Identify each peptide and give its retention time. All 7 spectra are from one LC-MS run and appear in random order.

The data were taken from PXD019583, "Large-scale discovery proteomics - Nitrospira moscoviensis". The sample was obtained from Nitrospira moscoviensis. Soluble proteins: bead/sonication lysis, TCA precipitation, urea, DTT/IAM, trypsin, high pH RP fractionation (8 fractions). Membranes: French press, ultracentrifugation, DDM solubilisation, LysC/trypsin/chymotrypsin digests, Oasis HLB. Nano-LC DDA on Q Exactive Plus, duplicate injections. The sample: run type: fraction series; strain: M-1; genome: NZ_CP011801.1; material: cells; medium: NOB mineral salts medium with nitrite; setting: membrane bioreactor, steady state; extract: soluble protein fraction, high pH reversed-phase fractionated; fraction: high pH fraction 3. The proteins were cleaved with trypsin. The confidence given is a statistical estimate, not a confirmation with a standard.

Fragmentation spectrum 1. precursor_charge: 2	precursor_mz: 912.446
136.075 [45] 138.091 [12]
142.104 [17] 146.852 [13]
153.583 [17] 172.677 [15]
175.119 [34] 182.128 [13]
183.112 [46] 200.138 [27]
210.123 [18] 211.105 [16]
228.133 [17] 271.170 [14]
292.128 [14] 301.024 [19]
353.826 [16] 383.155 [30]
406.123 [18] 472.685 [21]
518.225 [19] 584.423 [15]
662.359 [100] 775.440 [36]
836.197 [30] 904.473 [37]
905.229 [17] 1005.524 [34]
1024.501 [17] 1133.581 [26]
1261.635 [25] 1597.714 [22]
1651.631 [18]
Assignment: QVDGYQQTELPYQVR (prob. 99%)
What each peak is:
- 175.119: y1
- 662.359: y5
- 775.440: y6
- 904.473: y7
- 1005.524: y8
- 1133.581: y9
- 1261.635: y10
- 228.133: b2
- 210.123: b2-H2O
- 211.105: b2-NH3
- 383.155: b4-NH3
- 200.138: a2
- 292.128: internal YQ
- 136.075: Y immonium
Eluted at 56.9 min

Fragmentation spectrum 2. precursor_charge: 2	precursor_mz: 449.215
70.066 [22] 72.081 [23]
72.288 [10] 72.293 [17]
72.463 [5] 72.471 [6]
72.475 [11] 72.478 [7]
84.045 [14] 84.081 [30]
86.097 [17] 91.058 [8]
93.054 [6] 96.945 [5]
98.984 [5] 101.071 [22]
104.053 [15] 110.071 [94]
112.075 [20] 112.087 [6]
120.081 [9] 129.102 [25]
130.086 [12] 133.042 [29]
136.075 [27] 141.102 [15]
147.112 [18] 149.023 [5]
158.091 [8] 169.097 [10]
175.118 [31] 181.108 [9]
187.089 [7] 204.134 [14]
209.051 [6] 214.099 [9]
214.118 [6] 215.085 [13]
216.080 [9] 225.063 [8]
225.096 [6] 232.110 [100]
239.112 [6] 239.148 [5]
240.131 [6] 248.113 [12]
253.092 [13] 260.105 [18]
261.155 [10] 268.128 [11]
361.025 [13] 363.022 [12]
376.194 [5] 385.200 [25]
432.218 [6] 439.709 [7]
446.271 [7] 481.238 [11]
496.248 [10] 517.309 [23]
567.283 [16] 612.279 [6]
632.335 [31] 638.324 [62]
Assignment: C[Carbamidomethyl]VAAAYSR (prob. 98%)
What each peak is:
- 175.118: y1
- 496.248: y4
- 567.283: y5
- 638.324: y6
- 260.105: b2
- 158.091: y1-NH3
- 133.042: a1
- 232.110: a2
- 214.118: internal AAA
- 72.081: V immonium
- 112.087: R-NH3 immonium
- 136.075: Y immonium
Eluted at 14.2 min

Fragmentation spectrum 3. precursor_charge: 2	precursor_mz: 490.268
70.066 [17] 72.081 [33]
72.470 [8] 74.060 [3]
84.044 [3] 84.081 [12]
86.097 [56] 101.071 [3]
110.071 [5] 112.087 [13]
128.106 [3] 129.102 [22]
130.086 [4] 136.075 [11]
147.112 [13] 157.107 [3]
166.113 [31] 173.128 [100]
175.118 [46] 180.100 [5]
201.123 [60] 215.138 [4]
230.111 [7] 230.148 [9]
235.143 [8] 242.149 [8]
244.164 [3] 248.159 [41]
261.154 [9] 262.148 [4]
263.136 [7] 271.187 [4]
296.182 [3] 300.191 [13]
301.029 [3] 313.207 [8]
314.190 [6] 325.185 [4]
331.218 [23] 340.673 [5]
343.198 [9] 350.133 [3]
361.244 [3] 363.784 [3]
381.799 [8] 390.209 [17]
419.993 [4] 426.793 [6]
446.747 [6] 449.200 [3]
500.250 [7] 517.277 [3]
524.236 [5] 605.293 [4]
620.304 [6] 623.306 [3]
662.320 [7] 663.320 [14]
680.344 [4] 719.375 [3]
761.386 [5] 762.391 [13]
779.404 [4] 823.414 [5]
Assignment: SIVYADRR (prob. 99%)
What each peak is:
- 175.118: y1
- 331.218: y2
- 517.277: y4
- 680.344: y5
- 340.673: y5(2+)
- 779.404: y6
- 390.209: y6(2+)
- 446.747: y7(2+)
- 201.123: b2
- 300.191: b3
- 157.107: y1-H2O
- 313.207: y2-H2O
- 314.190: y2-NH3
- 500.250: y4-NH3
- 662.320: y5-H2O
- 663.320: y5-NH3
- 761.386: y6-H2O
- 762.391: y6-NH3
- 173.128: a2
- 235.143: internal VY-CO
- 263.136: internal VY
- 350.133: internal YAD
- 449.200: internal VYAD
- 72.081: V immonium
- 86.097: L/I immonium
- 112.087: R-NH3 immonium
- 136.075: Y immonium
Eluted at 11.8 min

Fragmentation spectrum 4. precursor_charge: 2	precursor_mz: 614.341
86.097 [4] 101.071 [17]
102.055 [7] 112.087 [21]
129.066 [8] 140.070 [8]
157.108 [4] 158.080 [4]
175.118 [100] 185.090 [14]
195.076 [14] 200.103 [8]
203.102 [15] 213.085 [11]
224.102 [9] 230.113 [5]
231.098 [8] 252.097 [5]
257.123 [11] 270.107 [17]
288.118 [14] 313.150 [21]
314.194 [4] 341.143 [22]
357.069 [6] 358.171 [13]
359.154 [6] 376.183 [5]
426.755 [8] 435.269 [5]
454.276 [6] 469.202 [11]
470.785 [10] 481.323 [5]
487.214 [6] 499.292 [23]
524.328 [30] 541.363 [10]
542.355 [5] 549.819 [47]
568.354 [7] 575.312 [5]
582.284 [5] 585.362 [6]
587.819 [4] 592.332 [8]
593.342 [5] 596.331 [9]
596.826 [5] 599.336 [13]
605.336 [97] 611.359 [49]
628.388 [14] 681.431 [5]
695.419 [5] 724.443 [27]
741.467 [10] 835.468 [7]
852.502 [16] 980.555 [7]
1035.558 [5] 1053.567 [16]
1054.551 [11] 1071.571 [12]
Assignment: ETGAQLSPLRR (prob. 99%)
What each peak is:
- 175.118: y1
- 541.363: y4
- 628.388: y5
- 741.467: y6
- 435.269: y7(2+)
- 470.785: y8(2+)
- 499.292: y9(2+)
- 549.819: y10(2+)
- 231.098: b2
- 288.118: b3
- 359.154: b4
- 487.214: b5
- 1053.567: b10
- 157.108: y1-H2O
- 314.194: y2-NH3
- 524.328: y4-NH3
- 611.359: y5-NH3
- 724.443: y6-NH3
- 852.502: y7-NH3
- 426.755: y7-NH3(2+)
- 980.555: y9-NH3
- 213.085: b2-H2O
- 270.107: b3-H2O
- 341.143: b4-H2O
- 469.202: b5-H2O
- 582.284: b6-H2O
- 1035.558: b10-H2O
- 102.055: a1
- 203.102: a2
- 605.336: parent-H2O(2+)
- 129.066: internal GA
- 185.090: internal SP
- 200.103: internal AQ
- 230.113: internal TGA
- 257.123: internal GAQ
- 358.171: internal TGAQ
- 454.276: internal SPLR
- 86.097: L/I immonium
- 101.071: Q immonium
- 112.087: R-NH3 immonium
Eluted at 23.8 min

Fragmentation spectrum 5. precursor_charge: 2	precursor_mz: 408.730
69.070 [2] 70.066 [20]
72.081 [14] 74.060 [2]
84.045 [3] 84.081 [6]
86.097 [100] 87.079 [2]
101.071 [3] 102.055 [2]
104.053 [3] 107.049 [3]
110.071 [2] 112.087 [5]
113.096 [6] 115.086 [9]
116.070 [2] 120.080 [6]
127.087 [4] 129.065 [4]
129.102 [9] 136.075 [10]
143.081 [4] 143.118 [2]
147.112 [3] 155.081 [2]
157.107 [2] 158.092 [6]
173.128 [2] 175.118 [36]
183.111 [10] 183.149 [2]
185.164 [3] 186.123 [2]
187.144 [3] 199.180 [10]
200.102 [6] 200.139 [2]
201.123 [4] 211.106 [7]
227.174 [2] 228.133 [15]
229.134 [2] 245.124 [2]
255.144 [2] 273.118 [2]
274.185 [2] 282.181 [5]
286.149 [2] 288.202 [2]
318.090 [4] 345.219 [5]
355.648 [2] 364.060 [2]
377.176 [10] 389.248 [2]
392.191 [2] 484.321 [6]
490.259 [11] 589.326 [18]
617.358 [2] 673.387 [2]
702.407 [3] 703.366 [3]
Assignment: LNVLSDR (prob. 99%)
What each peak is:
- 175.118: y1
- 377.176: y3
- 490.259: y4
- 589.326: y5
- 703.366: y6
- 228.133: b2
- 157.107: y1-H2O
- 158.092: y1-NH3
- 273.118: y2-NH3
- 211.106: b2-NH3
- 200.139: a2
- 173.128: internal LS-CO
- 183.111: internal LS-H2O
- 201.123: internal LS
- 72.081: V immonium
- 86.097: L/I immonium
- 112.087: R-NH3 immonium
Eluted at 27.0 min

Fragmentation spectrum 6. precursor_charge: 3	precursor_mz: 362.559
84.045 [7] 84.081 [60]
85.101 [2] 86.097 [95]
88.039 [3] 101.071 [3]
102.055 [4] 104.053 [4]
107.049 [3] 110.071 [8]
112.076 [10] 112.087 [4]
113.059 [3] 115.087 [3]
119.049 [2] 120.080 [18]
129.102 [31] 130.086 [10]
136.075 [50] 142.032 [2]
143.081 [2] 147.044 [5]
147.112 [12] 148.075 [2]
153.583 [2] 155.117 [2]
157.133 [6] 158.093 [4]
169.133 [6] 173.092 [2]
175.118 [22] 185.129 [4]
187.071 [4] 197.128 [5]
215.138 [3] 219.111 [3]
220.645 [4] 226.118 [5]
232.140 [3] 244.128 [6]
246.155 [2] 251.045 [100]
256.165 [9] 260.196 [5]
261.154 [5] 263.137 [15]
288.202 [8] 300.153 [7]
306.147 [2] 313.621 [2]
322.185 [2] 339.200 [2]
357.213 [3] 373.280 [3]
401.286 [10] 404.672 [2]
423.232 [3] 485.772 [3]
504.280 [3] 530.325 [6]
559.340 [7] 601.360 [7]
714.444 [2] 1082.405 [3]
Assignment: KDKLAELIR (prob. 99%)
What each peak is:
- 175.118: y1
- 288.202: y2
- 401.286: y3
- 530.325: y4
- 601.360: y5
- 714.444: y6
- 244.128: b2
- 158.093: y1-NH3
- 226.118: b2-H2O
- 357.213: internal DKL
- 84.045: E-H2O immonium
- 84.081: K-NH3 immonium
- 86.097: L/I immonium
- 88.039: D immonium
- 102.055: E immonium
- 112.087: R-NH3 immonium
Eluted at 26.6 min

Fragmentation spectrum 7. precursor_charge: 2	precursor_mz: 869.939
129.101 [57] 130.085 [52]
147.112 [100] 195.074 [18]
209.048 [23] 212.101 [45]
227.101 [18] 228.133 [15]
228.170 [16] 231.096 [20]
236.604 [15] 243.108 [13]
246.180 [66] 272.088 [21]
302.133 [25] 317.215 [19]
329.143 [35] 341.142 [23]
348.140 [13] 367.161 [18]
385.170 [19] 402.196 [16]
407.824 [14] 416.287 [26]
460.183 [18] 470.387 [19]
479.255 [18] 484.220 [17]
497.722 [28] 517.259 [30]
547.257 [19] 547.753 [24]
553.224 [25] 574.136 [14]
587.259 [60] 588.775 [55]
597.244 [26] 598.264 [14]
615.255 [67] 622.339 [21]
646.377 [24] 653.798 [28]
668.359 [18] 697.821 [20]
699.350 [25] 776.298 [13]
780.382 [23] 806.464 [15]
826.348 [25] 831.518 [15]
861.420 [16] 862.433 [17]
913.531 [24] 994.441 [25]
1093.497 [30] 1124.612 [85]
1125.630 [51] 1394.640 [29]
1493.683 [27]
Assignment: SGTTMHPNPAVTEAVVK (prob. 99%)
What each peak is:
- 147.112: y1
- 246.180: y2
- 416.287: y4
- 646.377: y6
- 913.531: y9
- 1124.612: y11
- 615.255: b6
- 826.348: b8
- 994.441: b10
- 497.722: b10(2+)
- 1093.497: b11
- 547.257: b11(2+)
- 1394.640: b14
- 697.821: b14(2+)
- 1493.683: b15
- 129.101: y1-H2O
- 130.085: y1-NH3
- 228.170: y2-H2O
- 622.339: y12-H2O(2+)
- 329.143: b4-H2O
- 460.183: b5-H2O
- 597.244: b6-H2O
- 588.775: b12-H2O(2+)
- 653.798: b13-NH3(2+)
- 587.259: a6
- 861.420: parent-NH3(2+)
- 212.101: internal PN
- 231.096: internal TE
- 302.133: internal TEA
Eluted at 34.1 min